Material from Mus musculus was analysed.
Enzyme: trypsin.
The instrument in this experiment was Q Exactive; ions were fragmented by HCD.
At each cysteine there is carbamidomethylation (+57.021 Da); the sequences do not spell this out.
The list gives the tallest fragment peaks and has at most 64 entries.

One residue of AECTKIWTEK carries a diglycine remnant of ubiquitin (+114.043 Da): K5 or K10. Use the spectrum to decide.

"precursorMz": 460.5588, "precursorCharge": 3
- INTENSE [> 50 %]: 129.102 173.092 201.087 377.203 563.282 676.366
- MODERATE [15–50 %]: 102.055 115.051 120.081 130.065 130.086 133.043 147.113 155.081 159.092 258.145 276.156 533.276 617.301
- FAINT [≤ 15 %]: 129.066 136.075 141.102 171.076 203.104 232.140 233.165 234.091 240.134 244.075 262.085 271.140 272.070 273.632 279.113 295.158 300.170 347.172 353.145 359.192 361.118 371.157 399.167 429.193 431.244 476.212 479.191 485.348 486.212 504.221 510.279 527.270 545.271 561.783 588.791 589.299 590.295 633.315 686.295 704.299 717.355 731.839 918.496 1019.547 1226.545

The modified residue is K5: AECTK(gg)IWTEK. Placement on K5 fits y3 at 377.203, y4 at 563.282 and y5 at 676.366; placement on K10 does not.

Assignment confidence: 0.99
Marked peaks: y4 at 563.282 | a2 at 173.092 | y3 at 377.203 | b2 at 201.087 | y5 at 676.366 | y1-H2O at 129.102 | y1 at 147.113 | immonium E at 102.055 | immonium C(cam) at 133.043 | y1-NH3 at 130.086 | y2-H2O at 258.145 | immonium W at 159.092 | y2 at 276.156 | y4-H2O at 545.271 | b3 at 361.118 | internal-CTK(gg) at 504.221 | b5 at 704.299 | y8++ at 590.295 | y6 at 918.496 | y7++ at 510.279 | y4-NH3++ at 273.632 | internal-CT-CO at 234.091 | internal-CTK(gg)-H2O at 486.212 | internal-IW at 300.170 | y7 at 1019.547 | internal-CT at 262.085 | b5-H2O at 686.295 | y3-H2O at 359.192 | internal-CT-H2O at 244.075